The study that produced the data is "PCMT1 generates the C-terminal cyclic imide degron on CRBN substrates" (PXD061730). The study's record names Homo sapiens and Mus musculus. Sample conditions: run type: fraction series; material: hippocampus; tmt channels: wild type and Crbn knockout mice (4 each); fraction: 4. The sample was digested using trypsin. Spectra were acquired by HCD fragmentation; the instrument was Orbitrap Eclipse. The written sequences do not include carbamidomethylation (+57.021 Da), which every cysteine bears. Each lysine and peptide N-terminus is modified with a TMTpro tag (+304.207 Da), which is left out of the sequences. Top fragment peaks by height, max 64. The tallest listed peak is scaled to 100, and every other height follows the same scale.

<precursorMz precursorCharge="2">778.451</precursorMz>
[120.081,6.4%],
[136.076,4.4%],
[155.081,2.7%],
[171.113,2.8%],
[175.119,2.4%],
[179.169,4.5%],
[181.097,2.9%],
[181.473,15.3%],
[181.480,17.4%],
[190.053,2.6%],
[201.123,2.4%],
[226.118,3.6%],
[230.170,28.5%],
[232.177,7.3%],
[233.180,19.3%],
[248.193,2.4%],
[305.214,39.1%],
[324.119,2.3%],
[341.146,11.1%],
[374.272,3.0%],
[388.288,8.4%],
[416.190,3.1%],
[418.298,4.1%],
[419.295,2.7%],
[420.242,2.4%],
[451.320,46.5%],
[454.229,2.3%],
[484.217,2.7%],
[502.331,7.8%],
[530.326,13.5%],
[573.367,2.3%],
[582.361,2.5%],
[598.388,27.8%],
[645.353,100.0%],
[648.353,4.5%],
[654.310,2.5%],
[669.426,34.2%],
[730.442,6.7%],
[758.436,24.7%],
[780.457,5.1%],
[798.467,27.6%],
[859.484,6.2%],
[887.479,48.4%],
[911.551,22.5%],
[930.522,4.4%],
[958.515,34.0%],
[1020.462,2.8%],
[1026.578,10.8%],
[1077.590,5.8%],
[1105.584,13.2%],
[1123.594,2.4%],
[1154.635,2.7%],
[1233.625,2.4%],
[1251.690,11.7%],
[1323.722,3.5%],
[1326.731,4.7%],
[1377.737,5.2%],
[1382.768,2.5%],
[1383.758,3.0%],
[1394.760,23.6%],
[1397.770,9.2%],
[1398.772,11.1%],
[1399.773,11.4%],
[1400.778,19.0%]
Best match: PQDIEAFK
Confidence: near certain
Modifications: only the fixed ones | Molecular formula: C59[13C]14H116N12[15N]4O20 | Cleavages seen: 7 of 7 | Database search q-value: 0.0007 | From protein: Dihydrolipoyllysine-residue acetyltransferase component of pyruvate dehydrogenase complex, mitochondrial (Dlat, Q8BMF4)
Peak annotations:
[120.081,6.4%] <Imm-F>,
[136.076,4.4%] <none>,
[155.081,2.7%] <none>,
[171.113,2.8%] <none>,
[175.119,2.4%] <none>,
[179.169,4.5%] <none>,
[181.097,2.9%] <none>,
[181.473,15.3%] <none>,
[181.480,17.4%] <none>,
[190.053,2.6%] <none>,
[201.123,2.4%] <none>,
[226.118,3.6%] <none>,
[230.170,28.5%] <none>,
[232.177,7.3%] <none>,
[233.180,19.3%] <none>,
[248.193,2.4%] <none>,
[305.214,39.1%] <tag ion>,
[324.119,2.3%] <none>,
[341.146,11.1%] <none>,
[374.272,3.0%] <a1>,
[388.288,8.4%] <none>,
[416.190,3.1%] <none>,
[418.298,4.1%] <none>,
[419.295,2.7%] <none>,
[420.242,2.4%] <none>,
[451.320,46.5%] <y1>,
[454.229,2.3%] <none>,
[484.217,2.7%] <none>,
[502.331,7.8%] <a2>,
[530.326,13.5%] <b2>,
[573.367,2.3%] <none>,
[582.361,2.5%] <none>,
[598.388,27.8%] <y2>,
[645.353,100.0%] <b3>,
[648.353,4.5%] <none>,
[654.310,2.5%] <none>,
[669.426,34.2%] <y3>,
[730.442,6.7%] <a4>,
[758.436,24.7%] <b4>,
[780.457,5.1%] <y4-H2O>,
[798.467,27.6%] <y4>,
[859.484,6.2%] <a5>,
[887.479,48.4%] <b5>,
[911.551,22.5%] <y5>,
[930.522,4.4%] <a6>,
[958.515,34.0%] <b6>,
[1020.462,2.8%] <none>,
[1026.578,10.8%] <y6>,
[1077.590,5.8%] <a7>,
[1105.584,13.2%] <b7>,
[1123.594,2.4%] <none>,
[1154.635,2.7%] <y7>,
[1233.625,2.4%] <none>,
[1251.690,11.7%] <none>,
[1323.722,3.5%] <none>,
[1326.731,4.7%] <none>,
[1377.737,5.2%] <none>,
[1382.768,2.5%] <none>,
[1383.758,3.0%] <none>,
[1394.760,23.6%] <none>,
[1397.770,9.2%] <none>,
[1398.772,11.1%] <none>,
[1399.773,11.4%] <none>,
[1400.778,19.0%] <none>